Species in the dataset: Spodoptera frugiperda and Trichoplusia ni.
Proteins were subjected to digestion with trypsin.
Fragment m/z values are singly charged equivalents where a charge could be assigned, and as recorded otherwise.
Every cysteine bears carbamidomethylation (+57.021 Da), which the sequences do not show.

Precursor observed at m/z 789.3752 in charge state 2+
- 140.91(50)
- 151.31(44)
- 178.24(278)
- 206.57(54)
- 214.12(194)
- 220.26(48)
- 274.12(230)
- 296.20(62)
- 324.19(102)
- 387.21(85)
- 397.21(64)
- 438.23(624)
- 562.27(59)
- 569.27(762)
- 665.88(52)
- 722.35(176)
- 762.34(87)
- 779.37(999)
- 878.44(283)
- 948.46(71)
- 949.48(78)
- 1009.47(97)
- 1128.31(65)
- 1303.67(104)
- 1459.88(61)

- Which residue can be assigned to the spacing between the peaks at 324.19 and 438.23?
  Difference 114.04, in line with asparagine (N) (residue mass 114.04).

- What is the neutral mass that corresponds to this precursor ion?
  The m/z less the proton mass (1.00728), all multiplied by 2, is 1576.736 Da.

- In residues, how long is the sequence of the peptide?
  It has 14 residues.

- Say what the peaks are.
  y3: 397.21
y6: 722.35
y7: 779.37
y8: 878.44
y9: 1009.47
b3: 324.19
b4: 438.23
b5: 569.27
y7-NH3: 762.34
a3: 296.20
internal VN: 214.12

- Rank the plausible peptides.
  1) [Gln->pyro-Glu]-QLVNMMVGPNNSYK (99%)

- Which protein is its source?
  Uncharacterized protein LOC113506337 isoform X1 (LOC113506337, A0A7E5WXF5, Trichoplusia ni), residues 155 to 168 (other genes whose proteins hold it: 1).

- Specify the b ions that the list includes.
  b3, b4 and b5.